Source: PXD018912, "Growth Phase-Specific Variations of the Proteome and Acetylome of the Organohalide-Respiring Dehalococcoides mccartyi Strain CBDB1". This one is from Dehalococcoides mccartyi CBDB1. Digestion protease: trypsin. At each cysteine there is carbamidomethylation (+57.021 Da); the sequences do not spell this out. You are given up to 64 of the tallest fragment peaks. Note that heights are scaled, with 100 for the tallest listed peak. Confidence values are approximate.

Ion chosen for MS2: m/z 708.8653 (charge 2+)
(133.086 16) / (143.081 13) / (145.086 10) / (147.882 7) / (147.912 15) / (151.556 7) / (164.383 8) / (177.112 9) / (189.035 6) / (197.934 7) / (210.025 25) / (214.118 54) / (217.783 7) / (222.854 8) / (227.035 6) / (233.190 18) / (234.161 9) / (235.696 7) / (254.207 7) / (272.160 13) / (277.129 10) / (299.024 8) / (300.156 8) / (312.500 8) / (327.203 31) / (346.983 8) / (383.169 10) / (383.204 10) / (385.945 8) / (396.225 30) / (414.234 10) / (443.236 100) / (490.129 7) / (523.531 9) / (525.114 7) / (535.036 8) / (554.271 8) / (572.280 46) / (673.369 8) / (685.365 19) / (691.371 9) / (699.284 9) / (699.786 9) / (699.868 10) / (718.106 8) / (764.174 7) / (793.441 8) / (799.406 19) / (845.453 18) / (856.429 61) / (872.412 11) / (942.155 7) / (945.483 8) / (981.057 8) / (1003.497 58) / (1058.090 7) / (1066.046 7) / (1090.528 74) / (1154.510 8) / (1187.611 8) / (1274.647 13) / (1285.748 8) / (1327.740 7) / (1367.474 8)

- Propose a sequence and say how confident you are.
  (carb)-VALSFGNIEPGNR
Reliability: 0.90

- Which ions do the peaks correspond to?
  143.081 = b1; 214.118 = b2; 272.160 = int ALS; 327.203 = b3; 396.225 = b4-H2O; 414.234 = b4; 443.236 = y4; 554.271 = y5-H2O; 572.280 = y5; 685.365 = y6; 799.406 = y7; 845.453 = b8; 856.429 = y8; 1003.497 = y9; 1090.528 = y10; 1274.647 = y12

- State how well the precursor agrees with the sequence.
  From the calculated m/z, 708.8651, an error of +0.2 ppm follows.

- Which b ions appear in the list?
  b1, b2, b3, b4 and b8.

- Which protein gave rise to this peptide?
  CO-methylating acetyl-CoA synthase (codH, A0A916KM69), residues 227 to 239.

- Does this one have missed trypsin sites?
  It has none.